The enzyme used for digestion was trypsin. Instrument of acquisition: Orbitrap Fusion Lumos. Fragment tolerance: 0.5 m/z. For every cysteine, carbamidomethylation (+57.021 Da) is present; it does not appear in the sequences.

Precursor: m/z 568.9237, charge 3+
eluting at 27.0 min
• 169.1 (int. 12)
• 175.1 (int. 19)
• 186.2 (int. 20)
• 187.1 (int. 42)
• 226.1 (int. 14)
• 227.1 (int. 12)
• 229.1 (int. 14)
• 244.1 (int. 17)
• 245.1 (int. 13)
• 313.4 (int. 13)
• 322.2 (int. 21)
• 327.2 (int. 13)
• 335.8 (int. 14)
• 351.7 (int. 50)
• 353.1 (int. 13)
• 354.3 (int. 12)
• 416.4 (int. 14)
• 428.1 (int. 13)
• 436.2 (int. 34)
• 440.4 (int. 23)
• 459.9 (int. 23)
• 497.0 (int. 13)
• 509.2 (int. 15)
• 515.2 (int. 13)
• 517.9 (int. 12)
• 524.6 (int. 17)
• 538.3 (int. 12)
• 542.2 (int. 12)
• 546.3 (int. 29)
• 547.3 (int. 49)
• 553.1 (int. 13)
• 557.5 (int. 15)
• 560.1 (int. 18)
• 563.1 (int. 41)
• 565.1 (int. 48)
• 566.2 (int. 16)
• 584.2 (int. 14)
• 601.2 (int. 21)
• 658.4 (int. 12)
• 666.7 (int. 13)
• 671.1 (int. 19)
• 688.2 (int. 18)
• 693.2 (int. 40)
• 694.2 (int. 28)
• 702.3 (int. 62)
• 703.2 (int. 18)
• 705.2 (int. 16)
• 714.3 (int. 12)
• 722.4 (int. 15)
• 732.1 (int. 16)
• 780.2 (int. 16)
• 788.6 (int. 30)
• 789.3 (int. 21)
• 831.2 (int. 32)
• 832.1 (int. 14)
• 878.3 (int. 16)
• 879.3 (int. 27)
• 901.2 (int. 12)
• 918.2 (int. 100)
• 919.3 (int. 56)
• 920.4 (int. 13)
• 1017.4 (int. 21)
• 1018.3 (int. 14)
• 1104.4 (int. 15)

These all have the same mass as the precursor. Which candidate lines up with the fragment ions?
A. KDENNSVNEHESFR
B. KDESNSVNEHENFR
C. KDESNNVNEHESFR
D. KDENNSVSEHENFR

Which one? D, KDENNSVSEHENFR.

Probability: 0.99
Assignments:
175.1 → y1
187.1 → b3 2+
226.1 → b2-H2O
244.1 → b2 or b4 2+
322.2 → y2
351.7 → y5 2+
416.4 → y6 2+
436.2 → y3
459.9 → y7 2+
509.2 → y8 2+
553.1 → y9 2+
563.1 → precursor-H2O 3+
565.1 → y4
566.2 → y4 isotope
584.2 → b5-NH3
601.2 → b5
666.7 → y11 2+
688.2 → b6
702.3 → y5
703.2 → y5 isotope
789.3 → y13 2+
831.2 → y6
832.1 → y6 isotope
918.2 → y7
919.3 → y7 isotope
1017.4 → y8
1018.3 → y8 isotope
1104.4 → y9